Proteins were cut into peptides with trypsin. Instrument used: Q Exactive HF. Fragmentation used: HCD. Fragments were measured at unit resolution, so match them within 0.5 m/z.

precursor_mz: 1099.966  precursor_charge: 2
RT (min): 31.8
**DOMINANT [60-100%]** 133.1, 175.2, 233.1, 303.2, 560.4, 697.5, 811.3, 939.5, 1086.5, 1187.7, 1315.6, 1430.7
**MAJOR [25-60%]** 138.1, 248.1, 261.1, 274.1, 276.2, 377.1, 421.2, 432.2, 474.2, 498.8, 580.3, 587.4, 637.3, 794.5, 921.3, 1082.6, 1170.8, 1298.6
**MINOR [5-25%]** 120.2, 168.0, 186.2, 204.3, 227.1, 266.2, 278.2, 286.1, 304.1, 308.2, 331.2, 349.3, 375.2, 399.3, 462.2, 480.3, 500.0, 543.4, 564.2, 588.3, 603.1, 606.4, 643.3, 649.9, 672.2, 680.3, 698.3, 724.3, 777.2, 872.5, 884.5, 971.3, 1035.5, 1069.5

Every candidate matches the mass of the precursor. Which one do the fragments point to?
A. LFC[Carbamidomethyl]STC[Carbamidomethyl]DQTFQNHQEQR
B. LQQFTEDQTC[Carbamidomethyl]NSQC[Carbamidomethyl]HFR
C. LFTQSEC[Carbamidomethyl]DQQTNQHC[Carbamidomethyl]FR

A: LFC[Carbamidomethyl]STC[Carbamidomethyl]DQTFQNHQEQR.

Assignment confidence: firm, 99%
Peak assignments: 120.2 imm(F) | 175.2 y1 | 233.1 a2 | 261.1 b2 | 286.1 y2-NH3 | 303.2 y2 | 421.2 b3 | 432.2 y3 | 480.3 a4 | 560.4 y4 | 680.3 y5-NH3 | 697.5 y5 | 698.3 y5 isotope | 794.5 y6-NH3 | 811.3 y6 | 884.5 b7 | 939.5 y7 | 1069.5 y8-NH3 | 1086.5 y8 | 1187.7 y9 | 1315.6 y10 | 1430.7 y11